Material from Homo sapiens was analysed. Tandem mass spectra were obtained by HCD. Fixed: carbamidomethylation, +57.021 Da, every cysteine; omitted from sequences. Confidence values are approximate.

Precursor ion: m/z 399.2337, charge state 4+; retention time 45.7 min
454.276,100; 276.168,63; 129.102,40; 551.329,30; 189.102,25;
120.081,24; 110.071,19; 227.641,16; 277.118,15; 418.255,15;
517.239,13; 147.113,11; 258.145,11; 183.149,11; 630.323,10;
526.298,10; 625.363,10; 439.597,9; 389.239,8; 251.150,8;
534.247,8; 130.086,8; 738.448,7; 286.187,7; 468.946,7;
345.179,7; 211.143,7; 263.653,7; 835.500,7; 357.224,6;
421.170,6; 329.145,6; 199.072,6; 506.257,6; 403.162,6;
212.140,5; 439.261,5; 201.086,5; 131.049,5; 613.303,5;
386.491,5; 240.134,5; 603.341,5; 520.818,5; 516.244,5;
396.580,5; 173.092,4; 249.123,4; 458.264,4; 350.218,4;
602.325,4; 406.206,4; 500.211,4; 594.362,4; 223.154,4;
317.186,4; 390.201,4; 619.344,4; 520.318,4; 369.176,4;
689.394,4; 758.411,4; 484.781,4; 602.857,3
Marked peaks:
* 110.071 = imm H
* 120.081 = imm F
* 129.102 = y1-H2O
* 130.086 = y1-NH3
* 147.113 = y1
* 258.145 = y2-H2O
* 263.653 = y4 2+
* 329.145 = int(AEQ)
* 350.218 = int(LVH)
* 389.239 = y3
* 418.255 = y7 2+
* 468.946 = y12 3+
* 500.211 = b4-H2O
* 526.298 = y4
* 594.362 = y10-NH3 2+
* 603.341 = b10 2+
* 613.303 = b5-H2O
* 625.363 = y5
* 689.394 = int(PLVHLE)
* 738.448 = y6
* 835.500 = y7
Best match: (ac)-FAEQLKPLVHLEK
Certainty: highly likely
Monoisotopic mass: 1592.8926 Da
Error: +8.2 ppm
Matched intensity: 32%
Cleavages seen: 7 of 12
Taxon: Homo sapiens
Stretches of unproven order: A2-K6, L11-E12